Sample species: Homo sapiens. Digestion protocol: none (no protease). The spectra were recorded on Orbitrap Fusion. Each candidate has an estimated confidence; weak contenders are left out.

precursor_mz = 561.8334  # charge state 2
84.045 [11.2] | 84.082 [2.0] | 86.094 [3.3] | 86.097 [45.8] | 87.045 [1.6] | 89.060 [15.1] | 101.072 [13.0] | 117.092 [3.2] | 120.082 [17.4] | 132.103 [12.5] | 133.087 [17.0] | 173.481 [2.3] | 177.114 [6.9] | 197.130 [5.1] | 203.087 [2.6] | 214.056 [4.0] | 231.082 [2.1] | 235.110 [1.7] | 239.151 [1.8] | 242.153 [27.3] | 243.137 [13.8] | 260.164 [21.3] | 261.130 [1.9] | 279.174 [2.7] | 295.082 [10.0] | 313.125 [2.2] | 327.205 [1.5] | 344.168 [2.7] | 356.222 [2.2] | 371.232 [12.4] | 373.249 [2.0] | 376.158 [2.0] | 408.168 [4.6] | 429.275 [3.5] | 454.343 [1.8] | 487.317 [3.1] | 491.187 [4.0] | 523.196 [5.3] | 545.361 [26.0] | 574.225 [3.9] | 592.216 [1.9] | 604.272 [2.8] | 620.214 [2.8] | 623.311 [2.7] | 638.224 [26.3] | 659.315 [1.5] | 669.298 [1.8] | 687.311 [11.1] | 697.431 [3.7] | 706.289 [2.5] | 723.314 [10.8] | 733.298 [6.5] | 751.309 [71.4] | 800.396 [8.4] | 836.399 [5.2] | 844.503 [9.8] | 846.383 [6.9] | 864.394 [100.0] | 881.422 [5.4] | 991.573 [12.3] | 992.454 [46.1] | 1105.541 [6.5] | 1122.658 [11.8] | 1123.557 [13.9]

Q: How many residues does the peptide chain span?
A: Residues: 9.

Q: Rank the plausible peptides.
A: KLLVQDFFL (90%)

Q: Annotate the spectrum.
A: 132.10 is y1, 279.17 is y2, 454.34 is b4, 697.43 is b6, 844.50 is b7, 991.57 is b8, 84.05 is imm Q-17, 84.08 is imm K-17, 86.10 is imm L/I, 101.07 is imm Q, 120.08 is imm F